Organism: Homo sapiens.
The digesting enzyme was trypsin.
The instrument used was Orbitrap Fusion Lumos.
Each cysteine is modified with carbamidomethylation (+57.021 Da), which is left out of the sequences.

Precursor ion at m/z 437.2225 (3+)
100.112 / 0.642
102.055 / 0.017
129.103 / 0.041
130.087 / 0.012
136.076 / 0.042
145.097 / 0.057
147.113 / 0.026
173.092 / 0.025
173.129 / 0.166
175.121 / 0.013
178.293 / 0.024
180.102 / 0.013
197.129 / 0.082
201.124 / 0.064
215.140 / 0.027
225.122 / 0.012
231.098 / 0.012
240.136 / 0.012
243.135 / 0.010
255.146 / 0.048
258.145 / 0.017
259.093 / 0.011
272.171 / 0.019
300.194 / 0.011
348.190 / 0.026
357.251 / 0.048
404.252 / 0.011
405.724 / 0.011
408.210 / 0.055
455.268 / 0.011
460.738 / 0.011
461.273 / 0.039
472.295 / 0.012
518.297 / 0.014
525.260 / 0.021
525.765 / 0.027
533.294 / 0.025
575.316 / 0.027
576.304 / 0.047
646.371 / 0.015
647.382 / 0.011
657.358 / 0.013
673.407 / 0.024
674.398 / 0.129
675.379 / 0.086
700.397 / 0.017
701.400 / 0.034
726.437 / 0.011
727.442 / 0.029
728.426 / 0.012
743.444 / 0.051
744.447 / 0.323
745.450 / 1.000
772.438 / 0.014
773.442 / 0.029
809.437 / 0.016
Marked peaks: 147.113 -> y1 +K; 404.252 -> y3 +KE; 533.294 -> y4 +E; 809.437 -> y6 +YL; 243.135 -> b2 +EL; 129.103 -> y1-18; 130.087 -> y1-17; 258.145 -> y2-18; 460.738 -> y7-18^2+; 525.260 -> y8-18^2+; 225.122 -> b2-18; 102.055 -> a1; 215.140 -> a2; 136.076 -> immonium Y; 525.765 -> y8-18^2+ iso1
Top candidate: ELEEYLEKEK
Assignment confidence: high
Calculated monoisotopic mass: 1308.6449 Da
Matched intensity: 9%
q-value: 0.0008
Source protein: Cleavage and polyadenylation specificity factor subunit 2 (CPSF2, Q9P2I0)
Residues: 391-400
Protein's organism: Homo sapiens
Neutral mass: 1308.646 Da
Order not fixed by the main ion series: E1-L2, Y5-L6, K8-E9